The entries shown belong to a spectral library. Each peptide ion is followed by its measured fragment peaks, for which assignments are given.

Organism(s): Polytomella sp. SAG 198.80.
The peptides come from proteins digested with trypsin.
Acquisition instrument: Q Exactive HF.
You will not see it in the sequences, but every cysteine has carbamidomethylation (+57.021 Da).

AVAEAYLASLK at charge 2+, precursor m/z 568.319
(110.071,3)
(120.080,5)
(129.102,10) <y1-H2O>
(130.086,5) <y1-NH3>
(136.075,10) <immonium Y>
(143.117,25) <a2>
(147.112,9) <y1>
(171.112,15) <b2>
(173.091,5) <internal AE-CO>
(175.118,5)
(197.127,5)
(201.087,7) <internal AE>
(201.122,28) <internal SL>
(216.097,3)
(229.117,13)
(242.149,6) <b3>
(260.195,8) <y2>
(272.123,9) <internal AEA>
(298.139,3)
(347.227,14) <y3>
(348.189,5) <internal AYL>
(358.160,5)
(364.147,3) <internal EAY>
(366.703,4)
(400.245,3)
(402.174,3)
(407.189,4)
(417.209,5)
(418.265,18) <y4>
(435.188,5) <internal AEAY>
(471.236,3)
(487.334,3)
(488.257,3)
(504.263,10)
(513.288,3)
(531.347,20) <y5>
(548.275,5)
(552.296,3)
(575.311,14)
(601.327,4)
(603.322,16)
(629.309,5)
(635.341,16)
(640.274,4)
(687.369,8)
(690.255,9)
(694.410,31) <y6>
(703.401,41)
(729.369,11)
(732.394,21)
(745.393,13)
(763.426,13)
(765.447,64) <y7>
(799.448,47)
(816.480,12)
(833.433,26)
(859.454,13)
(876.474,10) <y8-H2O>
(886.453,13)
(894.487,40) <y8>
(904.470,44)
(928.517,13)
(965.524,100) <y9>
(1032.552,33)
Reliability: 0.99

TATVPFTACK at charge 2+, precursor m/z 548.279
(110.071,1)
(120.081,2) <immonium F>
(129.102,3) <y1-H2O>
(136.076,3)
(145.097,4) <a2>
(147.113,2) <y1>
(173.092,5) <b2>
(173.128,3) <internal TV-CO>
(175.119,4)
(187.144,4)
(201.123,1) <internal TV>
(215.138,1)
(217.134,1) <internal PF-CO>
(235.143,1)
(245.128,2) <internal PF>
(256.129,14) <b3-H2O>
(272.172,1)
(274.140,5) <b3>
(307.143,9) <y2>
(327.203,4)
(328.164,3) <internal PFT-H2O>
(346.176,6) <internal PFT>
(355.197,3) <b4-H2O>
(362.178,5) <y6++>
(378.182,5) <y3>
(399.202,4)
(417.214,4) <internal PFTA>
(434.236,2)
(464.719,1)
(473.213,2)
(479.228,14) <y4>
(492.744,1)
(509.243,1)
(537.242,2)
(559.233,2)
(566.265,2)
(577.243,3) <internal PFTAC>
(589.285,1)
(595.255,3)
(603.322,3)
(606.242,1)
(610.288,1)
(624.239,1)
(626.294,13) <y5>
(637.304,3)
(640.814,2)
(680.334,7)
(684.350,3)
(687.356,2)
(705.337,9) <y6-H2O>
(718.355,2)
(723.348,100) <y6>
(750.375,2)
(759.396,3)
(788.416,5)
(809.381,7)
(822.412,7) <y7>
(838.358,3)
(847.423,4)
(858.408,3)
(880.416,31)
(923.453,10)
(980.439,5)
(1074.525,6)
Reliability: 0.99

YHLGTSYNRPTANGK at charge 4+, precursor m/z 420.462
(110.071,10) <immonium H>
(129.102,17) <y1-H2O>
(130.086,6) <y1-NH3>
(136.076,44) <immonium Y>
(147.113,7) <y1>
(186.123,7) <y2-H2O>
(200.103,6)
(204.134,17) <y2>
(223.107,12)
(244.165,6)
(251.150,11) <internal HL>
(254.124,8)
(271.149,9) <internal NR>
(273.133,9) <a2>
(284.102,12)
(298.149,11)
(301.128,74) <b2>
(307.659,6)
(318.179,9) <y3>
(336.165,24)
(342.177,6)
(363.210,6) <y7-H2O++>
(372.211,7) <y7++>
(391.208,6)
(414.213,33) <b3>
(429.233,100) <y8++>
(434.215,15) <internal YNR>
(441.279,9)
(469.252,9) <internal NRPT>
(471.235,23) <b4>
(502.253,15) <y9-NH3++>
(510.764,89) <y9++>
(512.311,13)
(521.244,7) <internal SYNR>
(527.264,6)
(532.267,7)
(540.290,29)
(545.270,29) <y10-H2O++>
(554.276,62) <y10++>
(557.312,6)
(572.289,6) <b5>
(583.352,23)
(587.309,41) <y6>
(597.279,7)
(600.380,16)
(623.292,10)
(628.356,7)
(632.308,16)
(641.307,11) <b6-H2O>
(654.326,34)
(659.312,13) <b6>
(670.327,11)
(675.350,16)
(683.347,7)
(694.335,8)
(703.354,27)
(711.404,45)
(720.361,13)
(729.366,21)
(741.375,12)
(762.389,11)
(817.390,35)
(840.427,17) <y8-NH3>
(857.453,19) <y8>
Reliability: 0.99

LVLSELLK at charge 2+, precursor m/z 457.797
(120.080,2)
(129.102,2) <y1-H2O>
(136.075,3)
(143.117,3)
(147.112,3) <y1>
(174.054,1)
(175.118,3)
(185.164,24) <a2>
(201.122,2) <internal LS>
(202.048,1)
(213.158,7) <b2>
(217.081,2) <internal SE>
(227.174,1) <internal LL>
(242.184,1) <y2-H2O>
(243.133,2) <internal EL>
(260.195,9) <y2>
(285.135,1)
(305.158,1)
(312.153,12) <internal LSE-H2O>
(322.185,4)
(330.164,28) <internal LSE>
(373.278,9) <y3>
(398.228,2)
(404.162,1)
(409.160,4)
(411.220,1)
(415.252,8)
(425.236,6)
(429.231,2) <internal VLSE>
(431.234,2)
(435.269,5)
(443.247,25) <internal LSEL>
(461.695,1)
(472.200,2)
(472.694,2)
(484.309,2) <y4-H2O>
(497.298,1)
(502.321,3) <y4>
(514.320,2) <a5>
(524.303,1) <b5-H2O>
(528.333,2)
(531.219,6)
(532.320,12)
(538.320,3)
(540.224,19)
(542.316,3) <b5>
(548.223,1)
(556.335,3)
(580.751,3)
(589.350,26) <y5>
(589.754,10)
(633.279,2)
(684.414,5)
(702.434,100) <y6>
(801.506,24) <y7>
Reliability: 0.99

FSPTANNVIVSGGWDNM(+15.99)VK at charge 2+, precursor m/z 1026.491
(252.132,3)
(328.159,4) <internal NNV>
(384.186,8) <internal PTAN>
(399.197,3) <internal ANNV>
(443.257,6) <y4-CH4SO>
(453.206,4)
(481.200,12)
(486.230,3) <b5-H2O>
(498.227,12) <internal PTANN>
(507.256,12) <y4>
(552.274,6)
(558.285,6) <y5-CH4SO>
(562.254,5)
(569.305,5)
(580.269,12)
(583.246,3)
(597.295,18) <internal PTANNV>
(601.258,3) <b6-NH3>
(622.283,9) <y5>
(666.308,4)
(670.284,3)
(684.326,4)
(693.343,5)
(697.283,7)
(700.263,5)
(710.377,4)
(715.300,12) <b7-NH3>
(744.362,8) <y6-CH4SO>
(746.247,3)
(764.265,3)
(769.348,3)
(779.352,3)
(782.330,4)
(786.366,6)
(796.356,6)
(799.324,4)
(801.383,9) <y15-H2O++>
(814.369,9) <b8-NH3>
(831.386,7) <b8>
(858.402,24) <y8-CH4SO>
(863.325,4)
(865.369,9) <y7>
(899.437,6)
(909.420,7)
(922.400,27) <y8>
(927.424,11)
(945.436,72) <y9-CH4SO>
(976.401,3)
(992.407,8) <y9-NH3>
(1009.435,75) <y9>
(1044.503,76) <y10-CH4SO>
(1090.494,4) <y10-H2O>
(1108.502,75) <y10>
(1140.545,7)
(1157.585,100) <y11-CH4SO>
(1203.562,9) <y11-H2O>
(1221.585,94) <y11>
(1256.655,24) <y12-CH4SO>
(1320.643,25) <y12>
(1370.694,20) <y13-CH4SO>
(1434.680,17) <y13>
(1484.742,27) <y14-CH4SO>
(1548.721,19) <y14>
(1555.768,12) <y15-CH4SO>
Reliability: 0.99